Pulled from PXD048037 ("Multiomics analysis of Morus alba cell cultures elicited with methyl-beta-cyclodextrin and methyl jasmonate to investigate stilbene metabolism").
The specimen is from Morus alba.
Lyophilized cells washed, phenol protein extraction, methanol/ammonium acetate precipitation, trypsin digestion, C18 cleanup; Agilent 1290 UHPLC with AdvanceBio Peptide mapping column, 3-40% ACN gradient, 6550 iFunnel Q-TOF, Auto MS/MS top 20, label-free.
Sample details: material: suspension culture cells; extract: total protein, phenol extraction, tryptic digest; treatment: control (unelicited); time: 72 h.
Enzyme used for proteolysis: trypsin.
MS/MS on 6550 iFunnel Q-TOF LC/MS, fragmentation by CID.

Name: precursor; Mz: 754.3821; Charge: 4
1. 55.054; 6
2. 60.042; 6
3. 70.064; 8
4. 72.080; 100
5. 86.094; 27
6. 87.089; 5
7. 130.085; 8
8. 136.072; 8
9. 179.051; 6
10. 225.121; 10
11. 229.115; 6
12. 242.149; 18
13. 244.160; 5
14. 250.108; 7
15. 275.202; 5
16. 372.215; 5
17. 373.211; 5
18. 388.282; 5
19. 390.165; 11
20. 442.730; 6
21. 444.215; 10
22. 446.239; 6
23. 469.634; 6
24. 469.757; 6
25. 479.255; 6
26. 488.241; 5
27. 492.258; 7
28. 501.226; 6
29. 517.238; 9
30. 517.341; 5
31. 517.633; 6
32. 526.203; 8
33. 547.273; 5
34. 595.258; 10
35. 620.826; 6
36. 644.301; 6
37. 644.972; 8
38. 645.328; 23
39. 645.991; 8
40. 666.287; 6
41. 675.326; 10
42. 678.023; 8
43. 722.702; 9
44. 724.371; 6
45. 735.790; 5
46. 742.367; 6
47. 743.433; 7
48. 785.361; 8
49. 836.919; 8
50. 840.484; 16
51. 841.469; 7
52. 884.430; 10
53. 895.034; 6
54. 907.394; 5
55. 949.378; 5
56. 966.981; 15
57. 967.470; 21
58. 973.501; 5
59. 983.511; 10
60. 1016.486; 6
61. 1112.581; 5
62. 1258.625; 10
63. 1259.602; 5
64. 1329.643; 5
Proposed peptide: IQTPTDEVVVPYETLAPTSDDPEEIKK
Est. probability: 0.90
Molecular formula: C133H212N30O49; Mass error: -0.9 ppm; Matched intensity: 45%; Backbone bonds with an ion: 12 of 26; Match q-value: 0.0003; From protein: UTP--glucose-1-phosphate uridylyltransferase (L484_007784, W9S3E1); Neutral mass: 3013.499 Da; Stretches of unproven order: I1-Q2, T3-E7, P11-Y12, E13-L15, P17-S19, P22-E23, E24-I25
Explained peaks: 70.06 is immonium P | 72.08 is immonium V | 86.09 is immonium L/I | 130.09 is y1-NH3 | 225.12 is b2-NH3 | 242.15 is b2 | 275.20 is y2 | 372.22 is y6^2+ | 390.17 is int(PYE) | 517.34 is y4 | 743.43 is y6 | 785.36 is b7 | 836.92 is y15^2+ | 884.43 is b8 | 966.98 is y17^2+ | 973.50 is y8 | 983.51 is b9 | 1258.63 is y11 | 1329.64 is y12